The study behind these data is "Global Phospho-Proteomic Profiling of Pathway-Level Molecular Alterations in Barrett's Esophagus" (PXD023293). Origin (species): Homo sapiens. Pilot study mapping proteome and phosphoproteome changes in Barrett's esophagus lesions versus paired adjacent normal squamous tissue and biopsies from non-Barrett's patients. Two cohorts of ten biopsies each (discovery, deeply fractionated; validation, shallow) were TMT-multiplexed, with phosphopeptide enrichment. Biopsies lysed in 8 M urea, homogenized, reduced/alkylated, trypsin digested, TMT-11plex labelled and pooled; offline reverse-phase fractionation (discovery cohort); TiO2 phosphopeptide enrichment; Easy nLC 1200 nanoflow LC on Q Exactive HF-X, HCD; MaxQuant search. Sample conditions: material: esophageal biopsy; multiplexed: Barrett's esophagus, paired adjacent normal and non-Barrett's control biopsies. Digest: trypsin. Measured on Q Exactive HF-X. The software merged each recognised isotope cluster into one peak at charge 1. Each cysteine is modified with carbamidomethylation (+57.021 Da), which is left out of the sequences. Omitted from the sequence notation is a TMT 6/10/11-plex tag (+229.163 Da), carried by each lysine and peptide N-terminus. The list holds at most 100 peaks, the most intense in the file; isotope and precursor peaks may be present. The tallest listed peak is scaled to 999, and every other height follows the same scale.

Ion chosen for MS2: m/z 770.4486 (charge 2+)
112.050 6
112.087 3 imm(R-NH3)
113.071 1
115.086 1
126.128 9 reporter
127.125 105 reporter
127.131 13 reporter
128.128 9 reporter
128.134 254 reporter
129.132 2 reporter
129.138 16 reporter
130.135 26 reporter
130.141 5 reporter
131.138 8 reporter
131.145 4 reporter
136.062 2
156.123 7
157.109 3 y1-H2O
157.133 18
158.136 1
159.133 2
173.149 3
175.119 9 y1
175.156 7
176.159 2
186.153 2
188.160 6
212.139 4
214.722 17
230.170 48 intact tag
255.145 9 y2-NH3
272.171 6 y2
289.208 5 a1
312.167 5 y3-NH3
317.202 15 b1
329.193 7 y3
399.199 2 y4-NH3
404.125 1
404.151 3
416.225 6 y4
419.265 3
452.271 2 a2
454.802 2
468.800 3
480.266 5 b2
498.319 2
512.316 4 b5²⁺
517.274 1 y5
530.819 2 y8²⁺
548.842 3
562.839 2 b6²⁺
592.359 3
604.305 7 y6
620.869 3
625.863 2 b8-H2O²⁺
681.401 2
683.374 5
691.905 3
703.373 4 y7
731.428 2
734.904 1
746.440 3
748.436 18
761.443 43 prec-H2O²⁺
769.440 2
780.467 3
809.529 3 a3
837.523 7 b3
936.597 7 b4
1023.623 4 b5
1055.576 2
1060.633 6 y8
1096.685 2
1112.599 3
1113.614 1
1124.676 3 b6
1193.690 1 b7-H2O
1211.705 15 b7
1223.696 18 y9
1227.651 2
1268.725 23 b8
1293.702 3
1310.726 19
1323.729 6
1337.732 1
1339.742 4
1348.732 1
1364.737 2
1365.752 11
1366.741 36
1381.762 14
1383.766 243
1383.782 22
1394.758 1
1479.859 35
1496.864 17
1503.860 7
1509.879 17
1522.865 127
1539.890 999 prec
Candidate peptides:
1. SYKVSTSGPR: 0.90
Modifications: only the fixed ones | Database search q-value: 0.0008 | Precursor neutral mass: 1538.883 Da